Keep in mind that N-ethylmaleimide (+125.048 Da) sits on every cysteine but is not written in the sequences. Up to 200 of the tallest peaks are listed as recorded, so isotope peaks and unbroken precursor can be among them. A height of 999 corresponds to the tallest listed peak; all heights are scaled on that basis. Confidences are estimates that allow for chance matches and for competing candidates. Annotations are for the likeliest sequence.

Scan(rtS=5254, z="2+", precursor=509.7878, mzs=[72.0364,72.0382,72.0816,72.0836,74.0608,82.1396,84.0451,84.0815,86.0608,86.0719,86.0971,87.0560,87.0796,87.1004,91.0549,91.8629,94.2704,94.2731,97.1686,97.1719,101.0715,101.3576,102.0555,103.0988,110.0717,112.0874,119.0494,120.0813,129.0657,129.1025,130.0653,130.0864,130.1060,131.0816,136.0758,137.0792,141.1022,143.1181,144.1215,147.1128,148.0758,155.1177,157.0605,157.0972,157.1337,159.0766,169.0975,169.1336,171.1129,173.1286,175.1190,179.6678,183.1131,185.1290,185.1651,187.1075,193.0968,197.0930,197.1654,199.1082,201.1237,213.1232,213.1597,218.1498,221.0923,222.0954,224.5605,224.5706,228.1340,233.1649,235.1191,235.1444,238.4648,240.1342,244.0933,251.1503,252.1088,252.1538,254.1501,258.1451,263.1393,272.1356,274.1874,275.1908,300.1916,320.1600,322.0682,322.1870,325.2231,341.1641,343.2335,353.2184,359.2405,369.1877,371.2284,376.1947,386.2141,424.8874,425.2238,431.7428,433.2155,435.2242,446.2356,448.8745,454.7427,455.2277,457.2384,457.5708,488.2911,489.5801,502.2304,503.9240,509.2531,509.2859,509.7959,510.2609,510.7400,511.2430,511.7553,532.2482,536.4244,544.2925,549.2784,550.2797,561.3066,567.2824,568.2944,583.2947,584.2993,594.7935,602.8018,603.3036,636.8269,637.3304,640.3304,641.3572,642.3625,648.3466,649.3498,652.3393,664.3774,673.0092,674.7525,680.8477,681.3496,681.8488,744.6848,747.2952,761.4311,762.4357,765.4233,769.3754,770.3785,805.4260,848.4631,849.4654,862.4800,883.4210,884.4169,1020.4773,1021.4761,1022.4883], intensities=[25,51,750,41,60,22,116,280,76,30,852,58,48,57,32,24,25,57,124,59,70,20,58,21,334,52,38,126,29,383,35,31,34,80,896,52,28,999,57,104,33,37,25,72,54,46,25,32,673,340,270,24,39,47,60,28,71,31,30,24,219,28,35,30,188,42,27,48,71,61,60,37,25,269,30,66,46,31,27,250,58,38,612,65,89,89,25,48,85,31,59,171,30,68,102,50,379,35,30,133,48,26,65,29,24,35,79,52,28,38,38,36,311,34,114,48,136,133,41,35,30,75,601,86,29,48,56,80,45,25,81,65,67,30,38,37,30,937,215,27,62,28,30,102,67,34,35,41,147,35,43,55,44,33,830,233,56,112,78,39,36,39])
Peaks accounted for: 175.1190 y1; 386.2141 y3; 549.2784 y4; 648.3466 y5; 761.4311 y6; 848.4631 y7; 171.1129 b2; 258.1451 b3; 371.2284 b4; 272.1356 y2-NH3; 369.1877 y3-NH3; 532.2482 y4-NH3; 240.1342 b3-H2O; 353.2184 b4-H2O; 143.1181 a2; 343.2335 a4; 169.0975 VS-H2O internal; 173.1286 SI-CO internal; 183.1131 SI-H2O internal; 185.1651 IV-CO internal; 187.1075 VS internal; 201.1237 SI internal; 213.1597 IV internal; 235.1444 VY-CO internal; 263.1393 VY internal; 300.1916 VSI internal; 72.0816 imm. V; 86.0971 imm. L/I; 87.0560 imm. N; 112.0874 imm. R-NH3; 136.0758 imm. Y; 87.1004 imm. L/I isotope; 137.0792 imm. Y isotope; 144.1215 a2 isotope; 550.2797 y4 isotope; 649.3498 y5 isotope; 762.4357 y6 isotope; 849.4654 y7 isotope
Suggested sequence: AVSIVYPNR
Reliability: 99%
Modifications: none; Elemental formula: C46H75N13O13; Calculated mass: 1017.5607 Da; Precursor error: +0.3 ppm; Share of listed intensity explained: 56%; From protein: Eukaryotic translation initiation factor 3 subunit A (eIF3a, Q9VN25); Residues: 536-544; Taxon: Drosophila melanogaster; Order not fixed by the main ion series: A1-V2, P7-N8

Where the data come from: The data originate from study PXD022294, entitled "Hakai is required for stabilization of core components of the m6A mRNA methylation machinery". The sample material stems from Drosophila melanogaster. Sample details: strain: S2R+; material: cells; genotype: control knockdown (lacZ dsRNA). The protease used was trypsin. Spectra were recorded on Q Exactive Plus using HCD fragmentation.